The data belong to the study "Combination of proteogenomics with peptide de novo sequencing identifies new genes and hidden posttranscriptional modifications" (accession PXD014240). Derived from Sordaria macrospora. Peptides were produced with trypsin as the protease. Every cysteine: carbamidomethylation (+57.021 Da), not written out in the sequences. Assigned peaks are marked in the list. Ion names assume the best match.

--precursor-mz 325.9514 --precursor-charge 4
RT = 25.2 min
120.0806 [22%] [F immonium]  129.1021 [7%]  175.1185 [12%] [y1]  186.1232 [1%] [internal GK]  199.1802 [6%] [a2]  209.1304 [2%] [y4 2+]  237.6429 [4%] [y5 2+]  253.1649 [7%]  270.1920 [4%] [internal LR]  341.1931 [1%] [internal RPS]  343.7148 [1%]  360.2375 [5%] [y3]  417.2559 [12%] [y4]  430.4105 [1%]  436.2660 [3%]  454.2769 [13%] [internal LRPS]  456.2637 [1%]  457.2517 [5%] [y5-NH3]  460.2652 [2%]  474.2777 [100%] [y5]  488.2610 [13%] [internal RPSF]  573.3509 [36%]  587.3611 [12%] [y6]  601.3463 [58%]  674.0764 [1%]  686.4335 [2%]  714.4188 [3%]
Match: LLRPSFLGGGKR
Assignment confidence: 90%
Other candidates: none
Modifications: none; Monoisotopic mass: 1299.7775 Da; Precursor mass error: -0.8 ppm; Share of listed intensity explained: 63%; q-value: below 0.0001; Source protein: Enoyl reductase (ER) domain-containing protein (SMACR_05628, A0A8S8ZIR0); Position in protein: 271-282; Stretches of unproven order: L1-F6, G10-K11